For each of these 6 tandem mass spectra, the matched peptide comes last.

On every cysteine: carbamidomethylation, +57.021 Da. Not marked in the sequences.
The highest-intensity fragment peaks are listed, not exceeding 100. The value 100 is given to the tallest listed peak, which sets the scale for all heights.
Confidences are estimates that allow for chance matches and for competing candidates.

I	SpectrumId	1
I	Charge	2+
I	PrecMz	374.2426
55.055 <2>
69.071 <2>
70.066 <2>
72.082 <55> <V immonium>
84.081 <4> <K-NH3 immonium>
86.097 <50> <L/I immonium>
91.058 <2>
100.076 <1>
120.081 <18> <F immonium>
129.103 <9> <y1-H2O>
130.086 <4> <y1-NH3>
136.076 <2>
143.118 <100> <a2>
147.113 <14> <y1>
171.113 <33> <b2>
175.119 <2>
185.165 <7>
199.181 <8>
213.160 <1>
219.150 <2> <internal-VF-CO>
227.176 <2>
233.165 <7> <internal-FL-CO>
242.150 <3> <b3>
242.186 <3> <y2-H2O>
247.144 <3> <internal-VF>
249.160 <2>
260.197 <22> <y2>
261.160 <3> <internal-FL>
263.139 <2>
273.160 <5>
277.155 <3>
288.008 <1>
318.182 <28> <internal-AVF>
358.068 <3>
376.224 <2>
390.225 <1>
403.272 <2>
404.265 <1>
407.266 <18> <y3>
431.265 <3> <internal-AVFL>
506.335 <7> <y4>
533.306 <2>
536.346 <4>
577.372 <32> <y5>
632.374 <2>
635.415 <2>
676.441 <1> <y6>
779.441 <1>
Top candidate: AVAVFLK (prob. 99%)
Formula: C37H62N8O8
Monoisotopic mass: 746.4691 Da
Backbone bonds with an ion: 6 of 6

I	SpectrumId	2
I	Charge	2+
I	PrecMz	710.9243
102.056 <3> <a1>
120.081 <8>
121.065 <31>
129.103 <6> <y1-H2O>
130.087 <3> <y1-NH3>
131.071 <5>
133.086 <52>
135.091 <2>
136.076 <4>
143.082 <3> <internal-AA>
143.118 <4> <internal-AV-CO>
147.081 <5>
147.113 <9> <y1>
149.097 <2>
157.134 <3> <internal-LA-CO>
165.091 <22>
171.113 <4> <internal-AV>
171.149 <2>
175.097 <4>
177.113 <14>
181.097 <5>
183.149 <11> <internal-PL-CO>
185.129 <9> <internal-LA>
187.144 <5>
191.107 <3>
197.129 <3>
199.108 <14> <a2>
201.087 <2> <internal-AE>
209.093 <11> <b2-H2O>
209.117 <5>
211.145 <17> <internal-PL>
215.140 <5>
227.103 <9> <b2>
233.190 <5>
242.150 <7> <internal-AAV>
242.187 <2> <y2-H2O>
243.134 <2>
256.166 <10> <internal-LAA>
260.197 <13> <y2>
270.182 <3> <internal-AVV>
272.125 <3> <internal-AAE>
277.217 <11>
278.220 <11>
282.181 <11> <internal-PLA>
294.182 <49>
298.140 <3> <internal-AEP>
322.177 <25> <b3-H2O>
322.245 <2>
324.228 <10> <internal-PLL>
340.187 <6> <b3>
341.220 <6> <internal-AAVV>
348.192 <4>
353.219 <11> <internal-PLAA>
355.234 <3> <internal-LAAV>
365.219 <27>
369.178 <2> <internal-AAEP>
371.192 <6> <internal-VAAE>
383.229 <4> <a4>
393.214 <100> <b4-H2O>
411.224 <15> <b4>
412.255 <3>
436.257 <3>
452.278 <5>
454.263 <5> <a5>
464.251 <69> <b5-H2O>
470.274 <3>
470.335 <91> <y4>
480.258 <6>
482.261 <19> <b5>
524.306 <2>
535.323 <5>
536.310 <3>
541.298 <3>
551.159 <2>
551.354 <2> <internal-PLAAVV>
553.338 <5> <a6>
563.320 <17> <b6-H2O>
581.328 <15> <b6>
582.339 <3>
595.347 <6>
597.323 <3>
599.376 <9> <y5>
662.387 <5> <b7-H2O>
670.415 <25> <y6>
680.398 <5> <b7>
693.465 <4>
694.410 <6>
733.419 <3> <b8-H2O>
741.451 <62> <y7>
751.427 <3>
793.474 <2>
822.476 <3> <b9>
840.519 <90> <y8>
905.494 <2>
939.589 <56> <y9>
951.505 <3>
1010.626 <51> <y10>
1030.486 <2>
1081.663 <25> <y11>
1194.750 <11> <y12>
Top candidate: EPLAAVVAAEPLLK (prob. 99%)
Formula: C66H113N15O19
Monoisotopic mass: 1419.8337 Da
Backbone bonds with an ion: 11 of 13

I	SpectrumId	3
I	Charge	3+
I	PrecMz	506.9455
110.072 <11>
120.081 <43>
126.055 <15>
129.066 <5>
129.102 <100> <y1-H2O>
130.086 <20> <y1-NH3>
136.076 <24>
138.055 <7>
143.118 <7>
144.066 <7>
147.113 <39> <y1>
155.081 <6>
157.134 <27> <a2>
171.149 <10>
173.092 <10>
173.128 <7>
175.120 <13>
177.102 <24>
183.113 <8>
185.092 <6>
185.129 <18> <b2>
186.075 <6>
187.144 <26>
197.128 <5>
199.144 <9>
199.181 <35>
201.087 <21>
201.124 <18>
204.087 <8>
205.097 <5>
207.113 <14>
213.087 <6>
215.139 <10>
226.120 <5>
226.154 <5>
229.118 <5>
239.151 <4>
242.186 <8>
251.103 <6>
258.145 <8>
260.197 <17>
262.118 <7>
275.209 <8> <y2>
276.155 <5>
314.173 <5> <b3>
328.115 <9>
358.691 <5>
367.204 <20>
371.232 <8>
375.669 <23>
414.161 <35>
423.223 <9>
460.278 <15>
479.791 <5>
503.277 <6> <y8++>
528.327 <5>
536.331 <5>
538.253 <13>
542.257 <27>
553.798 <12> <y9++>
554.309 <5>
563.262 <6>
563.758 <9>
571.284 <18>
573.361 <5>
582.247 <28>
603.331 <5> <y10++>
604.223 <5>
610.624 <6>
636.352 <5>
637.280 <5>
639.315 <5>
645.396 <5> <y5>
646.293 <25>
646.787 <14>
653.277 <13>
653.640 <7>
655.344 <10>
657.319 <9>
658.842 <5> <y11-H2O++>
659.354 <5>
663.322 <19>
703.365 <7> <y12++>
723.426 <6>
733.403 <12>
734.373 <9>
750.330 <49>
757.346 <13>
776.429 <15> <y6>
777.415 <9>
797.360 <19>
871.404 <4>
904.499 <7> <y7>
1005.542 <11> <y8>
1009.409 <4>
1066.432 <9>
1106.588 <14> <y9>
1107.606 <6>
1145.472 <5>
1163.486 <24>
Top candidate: LAEVTTQMQEIKK (prob. 99%)
Formula: C65H115N17O22S
Monoisotopic mass: 1517.8123 Da
Backbone bonds with an ion: 10 of 12

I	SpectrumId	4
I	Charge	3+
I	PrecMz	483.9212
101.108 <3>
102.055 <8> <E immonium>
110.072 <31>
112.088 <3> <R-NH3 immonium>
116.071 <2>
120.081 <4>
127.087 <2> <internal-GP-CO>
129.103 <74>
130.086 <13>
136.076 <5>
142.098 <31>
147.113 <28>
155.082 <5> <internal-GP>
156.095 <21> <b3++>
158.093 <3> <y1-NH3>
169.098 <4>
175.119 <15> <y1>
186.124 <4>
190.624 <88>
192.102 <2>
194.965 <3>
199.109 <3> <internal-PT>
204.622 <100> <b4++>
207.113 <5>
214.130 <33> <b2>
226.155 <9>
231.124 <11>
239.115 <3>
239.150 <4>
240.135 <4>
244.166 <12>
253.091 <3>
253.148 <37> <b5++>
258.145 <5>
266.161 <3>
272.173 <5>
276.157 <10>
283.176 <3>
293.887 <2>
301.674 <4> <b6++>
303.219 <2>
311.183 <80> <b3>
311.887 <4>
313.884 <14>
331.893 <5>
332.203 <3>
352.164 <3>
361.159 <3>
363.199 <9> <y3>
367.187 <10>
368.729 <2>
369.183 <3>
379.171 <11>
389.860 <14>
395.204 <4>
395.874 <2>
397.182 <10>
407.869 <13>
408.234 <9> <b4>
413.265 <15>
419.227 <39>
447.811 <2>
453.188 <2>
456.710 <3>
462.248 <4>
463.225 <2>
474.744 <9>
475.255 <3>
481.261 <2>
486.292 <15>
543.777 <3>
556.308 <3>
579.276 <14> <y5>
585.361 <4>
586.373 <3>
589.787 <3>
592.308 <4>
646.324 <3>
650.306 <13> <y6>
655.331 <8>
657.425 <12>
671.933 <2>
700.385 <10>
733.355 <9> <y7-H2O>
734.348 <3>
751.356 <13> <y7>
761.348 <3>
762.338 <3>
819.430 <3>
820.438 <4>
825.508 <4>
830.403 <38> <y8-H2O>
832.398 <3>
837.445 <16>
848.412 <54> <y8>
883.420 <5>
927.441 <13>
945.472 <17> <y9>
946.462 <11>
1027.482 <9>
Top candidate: RGPPPPPTASESTR (prob. 99%)
Formula: C61H100N20O21
Monoisotopic mass: 1448.7372 Da
Backbone bonds with an ion: 10 of 13

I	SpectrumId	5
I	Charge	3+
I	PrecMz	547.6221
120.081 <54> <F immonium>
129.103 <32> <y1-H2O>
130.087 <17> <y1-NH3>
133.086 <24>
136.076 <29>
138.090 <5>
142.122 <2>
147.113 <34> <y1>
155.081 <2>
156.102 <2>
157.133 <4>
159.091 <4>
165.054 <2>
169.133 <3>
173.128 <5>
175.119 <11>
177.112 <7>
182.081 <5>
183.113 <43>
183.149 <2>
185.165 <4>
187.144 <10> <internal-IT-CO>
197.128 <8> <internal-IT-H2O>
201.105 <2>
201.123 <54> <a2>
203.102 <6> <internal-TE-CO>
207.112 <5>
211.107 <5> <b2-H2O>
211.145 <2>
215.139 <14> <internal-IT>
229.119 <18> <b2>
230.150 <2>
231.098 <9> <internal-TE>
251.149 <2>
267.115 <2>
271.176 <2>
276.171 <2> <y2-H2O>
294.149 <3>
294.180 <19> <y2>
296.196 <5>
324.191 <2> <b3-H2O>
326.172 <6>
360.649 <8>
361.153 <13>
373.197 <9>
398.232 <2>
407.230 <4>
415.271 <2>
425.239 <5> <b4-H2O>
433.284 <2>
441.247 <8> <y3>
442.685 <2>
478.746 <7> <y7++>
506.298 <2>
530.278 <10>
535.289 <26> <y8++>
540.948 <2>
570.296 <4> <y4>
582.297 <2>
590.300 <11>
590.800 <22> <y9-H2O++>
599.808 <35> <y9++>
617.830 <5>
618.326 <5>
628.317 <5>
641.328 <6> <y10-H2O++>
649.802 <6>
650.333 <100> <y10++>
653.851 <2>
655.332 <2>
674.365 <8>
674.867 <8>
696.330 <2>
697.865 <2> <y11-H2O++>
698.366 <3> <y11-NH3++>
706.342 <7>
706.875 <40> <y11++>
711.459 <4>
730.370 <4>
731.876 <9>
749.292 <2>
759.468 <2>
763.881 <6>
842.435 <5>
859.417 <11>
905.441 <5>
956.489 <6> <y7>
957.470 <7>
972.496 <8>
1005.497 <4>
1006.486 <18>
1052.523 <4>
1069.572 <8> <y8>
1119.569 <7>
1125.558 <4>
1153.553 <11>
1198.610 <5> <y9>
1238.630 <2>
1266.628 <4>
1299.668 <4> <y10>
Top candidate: EVITEITREEFFK (prob. 99%)
Formula: C75H117N17O24
Monoisotopic mass: 1639.8457 Da
Backbone bonds with an ion: 9 of 12

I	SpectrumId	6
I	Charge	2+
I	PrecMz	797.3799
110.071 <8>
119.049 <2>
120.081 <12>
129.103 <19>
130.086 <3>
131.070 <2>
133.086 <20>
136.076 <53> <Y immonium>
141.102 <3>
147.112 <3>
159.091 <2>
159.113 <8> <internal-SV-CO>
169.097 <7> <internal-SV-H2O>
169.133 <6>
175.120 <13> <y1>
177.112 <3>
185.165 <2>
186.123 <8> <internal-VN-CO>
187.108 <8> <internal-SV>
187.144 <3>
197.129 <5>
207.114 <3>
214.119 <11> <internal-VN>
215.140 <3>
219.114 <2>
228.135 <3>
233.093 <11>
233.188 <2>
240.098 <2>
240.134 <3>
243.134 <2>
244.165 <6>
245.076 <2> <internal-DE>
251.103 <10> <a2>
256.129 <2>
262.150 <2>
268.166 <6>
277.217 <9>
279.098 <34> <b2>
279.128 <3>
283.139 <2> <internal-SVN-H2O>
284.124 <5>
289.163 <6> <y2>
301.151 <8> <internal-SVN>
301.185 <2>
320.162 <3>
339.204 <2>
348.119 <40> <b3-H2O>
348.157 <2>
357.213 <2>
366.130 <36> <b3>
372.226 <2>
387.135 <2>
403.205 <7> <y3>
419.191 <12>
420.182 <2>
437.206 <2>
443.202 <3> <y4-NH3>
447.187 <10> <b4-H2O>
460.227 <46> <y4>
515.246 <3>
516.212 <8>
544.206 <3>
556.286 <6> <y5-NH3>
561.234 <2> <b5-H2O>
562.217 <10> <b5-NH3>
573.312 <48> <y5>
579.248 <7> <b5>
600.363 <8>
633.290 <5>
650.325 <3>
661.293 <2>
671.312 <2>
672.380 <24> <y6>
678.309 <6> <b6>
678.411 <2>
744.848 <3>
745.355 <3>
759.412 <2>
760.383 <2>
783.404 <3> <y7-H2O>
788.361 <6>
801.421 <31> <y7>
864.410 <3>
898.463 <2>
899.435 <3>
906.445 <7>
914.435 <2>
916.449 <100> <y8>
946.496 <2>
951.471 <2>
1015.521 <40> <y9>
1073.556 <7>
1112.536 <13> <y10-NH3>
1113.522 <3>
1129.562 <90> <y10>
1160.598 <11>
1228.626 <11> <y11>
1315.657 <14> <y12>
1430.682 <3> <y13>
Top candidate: YDSVNVDEVLGNNR (prob. 99%)
Formula: C66H104N20O26
Monoisotopic mass: 1592.7431 Da
Backbone bonds with an ion: 13 of 13

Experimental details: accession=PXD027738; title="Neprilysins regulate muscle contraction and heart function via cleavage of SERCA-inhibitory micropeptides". Sample from Drosophila melanogaster. The study asks how the Drosophila endopeptidase Neprilysin 4 (Nep4) regulates SERCA-inhibitory Sarcolamban micropeptides, and through them muscle contraction and heart function. In this dataset, anti-GFP pull-downs from third instar larvae expressing GFP-tagged Nep4 in muscle were run to find interaction partners. Label-free quantification was planned against GFP-only control genotypes. Sample conditions: material: third instar larvae; genotype: mef2-Gal4 > UAS-Nep4A::roGFP (muscle overexpression of GFP-tagged Nep4); treatment: bait: Nep4A::roGFP; extract: anti-GFP pull-down, on-bead tryptic digest. Protein cleavage by trypsin. The spectra were recorded on Q Exactive.